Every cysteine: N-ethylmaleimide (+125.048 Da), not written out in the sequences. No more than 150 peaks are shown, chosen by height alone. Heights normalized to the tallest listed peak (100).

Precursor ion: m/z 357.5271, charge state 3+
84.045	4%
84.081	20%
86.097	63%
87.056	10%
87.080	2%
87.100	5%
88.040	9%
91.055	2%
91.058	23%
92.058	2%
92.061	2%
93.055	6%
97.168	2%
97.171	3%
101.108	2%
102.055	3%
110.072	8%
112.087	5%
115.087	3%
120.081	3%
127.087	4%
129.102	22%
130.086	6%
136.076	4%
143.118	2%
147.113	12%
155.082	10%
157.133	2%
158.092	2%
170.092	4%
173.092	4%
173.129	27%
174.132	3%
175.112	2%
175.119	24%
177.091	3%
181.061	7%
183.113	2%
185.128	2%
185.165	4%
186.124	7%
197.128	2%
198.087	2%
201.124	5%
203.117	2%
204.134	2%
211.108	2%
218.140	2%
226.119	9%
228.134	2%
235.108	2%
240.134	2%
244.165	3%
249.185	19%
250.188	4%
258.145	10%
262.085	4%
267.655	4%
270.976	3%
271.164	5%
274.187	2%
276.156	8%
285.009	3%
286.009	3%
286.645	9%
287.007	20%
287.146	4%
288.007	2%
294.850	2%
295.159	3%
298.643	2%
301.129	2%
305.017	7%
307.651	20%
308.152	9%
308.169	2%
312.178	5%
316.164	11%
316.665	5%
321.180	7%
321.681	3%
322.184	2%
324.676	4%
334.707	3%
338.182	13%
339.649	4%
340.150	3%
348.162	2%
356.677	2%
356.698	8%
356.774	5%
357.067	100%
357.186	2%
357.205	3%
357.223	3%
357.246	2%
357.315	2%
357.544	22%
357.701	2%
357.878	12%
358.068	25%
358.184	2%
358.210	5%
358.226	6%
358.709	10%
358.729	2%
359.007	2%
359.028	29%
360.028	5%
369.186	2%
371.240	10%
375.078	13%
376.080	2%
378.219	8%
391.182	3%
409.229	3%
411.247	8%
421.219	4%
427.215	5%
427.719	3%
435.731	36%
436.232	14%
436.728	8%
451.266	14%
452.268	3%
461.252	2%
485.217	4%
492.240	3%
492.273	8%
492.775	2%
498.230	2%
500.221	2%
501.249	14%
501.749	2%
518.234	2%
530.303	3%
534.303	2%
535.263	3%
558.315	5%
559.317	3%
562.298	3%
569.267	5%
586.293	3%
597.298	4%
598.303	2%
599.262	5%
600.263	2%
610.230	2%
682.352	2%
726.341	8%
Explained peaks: 175.119 [y1 +R] | 274.187 [y2 +V] | 371.240 [y3 +P] | 186.124 [y3^2+] | 378.219 [y6^2+ +RNN] | 435.731 [y7^2+ +D] | 492.273 [y8^2+ +L] | 201.124 [b2 +SL] | 586.293 [b5 +DRN] | 158.092 [y1-17] | 427.215 [y7-17^2+] | 183.113 [b2-18] | 569.267 [b5-17] | 173.129 [a2] | 500.221 [int(DRNN)] | 86.097 [imm L/I] | 87.056 [imm N] | 88.040 [imm D] | 112.087 [imm R-17] | 87.100 [imm L/I isotope] | 174.132 [a2 isotope] | 427.719 [y7-17^2+ isotope] | 436.232 [y7^2+ isotope] | 492.775 [y8^2+ isotope]
Hits:
  SLDRNNPVR	0.99
Modifications: none | Elemental formula: C43H75N17O15 | Backbone bonds with an ion: 7 of 8 | Observed mass: 1069.559 Da | Order not shown by the fragments: R4-N5

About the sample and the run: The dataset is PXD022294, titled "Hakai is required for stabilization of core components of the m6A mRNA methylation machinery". The origin of the sample is Drosophila melanogaster. Sample details: strain: S2R+; material: cells; genotype: control knockdown (lacZ dsRNA). Enzyme used for proteolysis: trypsin. Instrument = Q Exactive Plus; fragmentation = HCD.